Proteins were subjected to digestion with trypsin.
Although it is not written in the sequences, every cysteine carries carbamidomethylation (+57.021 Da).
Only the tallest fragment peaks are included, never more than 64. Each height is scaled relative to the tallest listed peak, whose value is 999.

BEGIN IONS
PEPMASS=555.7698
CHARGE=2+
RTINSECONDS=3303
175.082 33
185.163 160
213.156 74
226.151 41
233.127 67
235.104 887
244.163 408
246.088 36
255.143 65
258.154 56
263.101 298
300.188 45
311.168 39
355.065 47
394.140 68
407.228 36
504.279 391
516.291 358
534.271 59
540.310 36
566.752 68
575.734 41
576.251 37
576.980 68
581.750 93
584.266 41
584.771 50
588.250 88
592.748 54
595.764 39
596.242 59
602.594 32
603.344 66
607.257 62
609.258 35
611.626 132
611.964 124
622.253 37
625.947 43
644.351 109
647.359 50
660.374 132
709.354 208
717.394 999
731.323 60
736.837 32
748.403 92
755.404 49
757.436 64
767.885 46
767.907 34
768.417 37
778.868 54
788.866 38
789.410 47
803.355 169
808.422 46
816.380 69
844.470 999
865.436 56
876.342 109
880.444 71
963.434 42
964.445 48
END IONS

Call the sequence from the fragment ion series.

A precursor at m/z 555.7698 with charge 2+ means a neutral mass of 1109.525 Da.

y ladder from the C-terminus, baseline water + proton = 19.018:
y2 244.163: +225.145 = possibly K + P (order not shown)
y3 407.228: +163.065 = Y
y4 504.279: +97.051 = P
y5 603.344: +99.065 = V
y6 660.374: +57.030 = G
y7 717.394: +57.020 = G
MH+ exceeds the last y ion by 393.14, corresponding to an unresolved gap

b series, read from the N-terminus, starting from a proton (1.007):
b2 263.101: +262.094 = possibly D + F, or M + M (order not shown)
b3 394.140: +131.039 = M
b ion 607.257: +213.117 = possibly G + R, or N + V (order not shown)

Putting the steps together: <262.094>MGGVPY<225.145>. This is not a full sequence.

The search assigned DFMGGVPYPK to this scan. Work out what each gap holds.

- DF: calculated 262.095, observed 262.094
- PK: calculated 225.148, observed 225.145
Its calculated mass is 1109.522 Da, and the precursor gives 1109.525.

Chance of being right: 99%
Peak identities: a2 (235.104) | y2 (244.163) | internal MGG (246.088) | b2 (263.101) | internal GGVP (311.168) | b3 (394.140) | y3 (407.228) | y4 (504.279) | y5 (603.344) | b6 (607.257) | y6 (660.374) | y7 (717.394)